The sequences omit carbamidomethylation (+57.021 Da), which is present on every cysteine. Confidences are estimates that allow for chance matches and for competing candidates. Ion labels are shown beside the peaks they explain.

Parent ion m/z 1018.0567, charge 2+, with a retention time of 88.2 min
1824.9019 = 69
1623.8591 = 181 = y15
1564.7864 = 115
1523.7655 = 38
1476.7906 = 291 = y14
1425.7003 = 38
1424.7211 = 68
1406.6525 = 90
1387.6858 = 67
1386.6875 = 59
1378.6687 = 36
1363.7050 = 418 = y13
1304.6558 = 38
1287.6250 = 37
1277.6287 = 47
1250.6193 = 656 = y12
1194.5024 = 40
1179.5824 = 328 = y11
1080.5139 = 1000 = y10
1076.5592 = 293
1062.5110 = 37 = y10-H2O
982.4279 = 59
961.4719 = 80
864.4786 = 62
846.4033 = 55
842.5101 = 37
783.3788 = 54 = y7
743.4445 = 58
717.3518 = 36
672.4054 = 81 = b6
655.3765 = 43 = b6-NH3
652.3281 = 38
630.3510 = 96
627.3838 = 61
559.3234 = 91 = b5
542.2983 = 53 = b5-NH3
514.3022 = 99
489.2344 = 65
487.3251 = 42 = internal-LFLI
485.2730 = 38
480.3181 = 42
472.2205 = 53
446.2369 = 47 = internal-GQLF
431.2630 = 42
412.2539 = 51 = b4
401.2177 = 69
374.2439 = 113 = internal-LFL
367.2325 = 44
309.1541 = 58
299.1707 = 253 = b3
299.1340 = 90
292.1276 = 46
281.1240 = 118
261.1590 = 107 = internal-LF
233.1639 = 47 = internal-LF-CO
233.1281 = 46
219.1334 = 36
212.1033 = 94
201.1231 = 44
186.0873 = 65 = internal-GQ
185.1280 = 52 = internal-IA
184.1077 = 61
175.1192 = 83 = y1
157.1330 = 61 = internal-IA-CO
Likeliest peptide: IGQLFLIAVPAEFTTMAGR (0.99)
Modified residues: none | Elemental formula: C94H151N23O25S | Theoretical neutral mass: 2034.0972 Da | Intensity explained: 61% | Backbone bonds with an ion: 9 of 18 | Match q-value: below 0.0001 | Neutral mass: 2034.099 Da

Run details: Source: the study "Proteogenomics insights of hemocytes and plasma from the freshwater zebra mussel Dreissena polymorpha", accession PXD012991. The sample is from Dreissena polymorpha. Cleaved with trypsin. The measurements were made on Q Exactive.